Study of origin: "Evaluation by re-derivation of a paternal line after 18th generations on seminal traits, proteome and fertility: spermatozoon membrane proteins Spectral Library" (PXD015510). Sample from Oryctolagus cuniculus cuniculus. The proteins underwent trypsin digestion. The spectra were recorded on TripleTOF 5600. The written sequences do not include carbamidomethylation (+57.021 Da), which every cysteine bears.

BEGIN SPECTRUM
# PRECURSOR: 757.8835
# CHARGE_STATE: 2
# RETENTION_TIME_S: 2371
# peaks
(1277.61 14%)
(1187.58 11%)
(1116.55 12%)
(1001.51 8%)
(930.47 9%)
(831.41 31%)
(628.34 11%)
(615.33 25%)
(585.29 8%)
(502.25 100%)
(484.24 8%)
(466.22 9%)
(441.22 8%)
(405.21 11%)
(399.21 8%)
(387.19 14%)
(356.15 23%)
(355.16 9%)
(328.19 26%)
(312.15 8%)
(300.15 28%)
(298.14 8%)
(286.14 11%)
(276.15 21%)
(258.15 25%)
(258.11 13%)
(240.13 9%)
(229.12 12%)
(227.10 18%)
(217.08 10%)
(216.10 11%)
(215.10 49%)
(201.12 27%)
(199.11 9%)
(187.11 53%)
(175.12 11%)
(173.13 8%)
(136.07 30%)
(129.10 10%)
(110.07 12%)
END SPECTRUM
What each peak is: y1-H2O (129.10), a2 (187.11), internal-PE-CO (199.11), b2 (215.10), internal-SE (217.08), internal-PE (227.10), internal-ADA (258.11), y2-H2O (258.15), y2 (276.15), internal-LAD (300.15), b3 (328.19), y3-H2O (387.19), y4-H2O (484.24), y4 (502.25), b6 (585.29), y5 (615.33), y7 (831.41), y8 (930.47), y9 (1001.51), y10 (1116.55), y11 (1187.58)
Suggested sequence: DVLADAVSELPEEK
Est. probability: 99%
Theoretical neutral mass: 1513.7512 Da; Precursor error: +0.8 ppm; Share of listed intensity explained: 67%; Neutral mass: 1513.752 Da; Stretches of unproven order: D1-V2, S8-E9, P11-E12, E13-K14